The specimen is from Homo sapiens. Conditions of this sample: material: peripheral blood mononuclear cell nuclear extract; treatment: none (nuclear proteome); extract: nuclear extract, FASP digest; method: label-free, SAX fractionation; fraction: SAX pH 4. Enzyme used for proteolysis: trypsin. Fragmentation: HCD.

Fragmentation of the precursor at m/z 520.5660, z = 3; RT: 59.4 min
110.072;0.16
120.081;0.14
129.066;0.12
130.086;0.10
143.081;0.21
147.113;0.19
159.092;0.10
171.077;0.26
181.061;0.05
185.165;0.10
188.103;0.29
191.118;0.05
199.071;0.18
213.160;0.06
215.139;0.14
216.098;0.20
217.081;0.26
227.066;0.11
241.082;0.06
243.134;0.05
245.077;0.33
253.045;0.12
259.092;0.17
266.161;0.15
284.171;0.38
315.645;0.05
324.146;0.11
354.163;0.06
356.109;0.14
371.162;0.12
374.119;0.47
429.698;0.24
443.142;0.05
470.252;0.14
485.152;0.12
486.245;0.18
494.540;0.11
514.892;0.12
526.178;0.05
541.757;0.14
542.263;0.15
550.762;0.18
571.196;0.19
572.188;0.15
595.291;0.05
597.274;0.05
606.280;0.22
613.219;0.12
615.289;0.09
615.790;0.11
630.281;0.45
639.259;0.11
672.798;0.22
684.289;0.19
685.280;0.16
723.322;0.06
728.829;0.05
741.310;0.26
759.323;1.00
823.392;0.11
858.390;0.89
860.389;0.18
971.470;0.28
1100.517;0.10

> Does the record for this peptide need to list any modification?
Yes, the peptide has carbamidomethylation on C9.

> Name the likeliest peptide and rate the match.
- NTDEEIVEC[Carbamidomethyl]WHK (99%)

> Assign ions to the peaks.
y1 147.11, y2 284.17, y3 470.25, y4 630.28, y4^2 315.65, y5 759.32, y6 858.39, y6^2 429.70, y7 971.47, y7^2 486.25, y8 1100.52, y8^2 550.76, y9^2 615.29, y10^2 672.80, y11^2 723.32, b2 216.10, y1-NH3 130.09, y2-H2O 266.16, y5-H2O 741.31, y5-H2O^2 371.16, y8-H2O^2 541.76, y9-H2O^2 606.28, b2-NH3 199.07, b4-NH3 443.14, b5-H2O 571.20, b5-NH3 572.19, b6-H2O 684.29, a2 188.10, precursor-NH3^3 514.89, IV-CO internal 185.17, IV internal 213.16, EI-CO internal 215.14, TD internal 217.08, DE-H2O internal 227.07, EE-H2O internal 241.08, EI internal 243.13, DE internal 245.08, EE internal 259.09, WH internal 324.15, DEE-H2O internal 356.11, DEE internal 374.12, EC[Carbamidomethyl]WH internal 613.22, imm H 110.07, imm W 159.09, y8-H2O^2 13C 542.26, y9^2 13C 615.79

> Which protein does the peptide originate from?
Nesprin-1 (SYNE1, Q8NF91), residues 2990 to 3001.

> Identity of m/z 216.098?
At m/z 216.098: b2, corresponding to the first 2 residues (NT), charge 1+.

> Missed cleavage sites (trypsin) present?
Zero.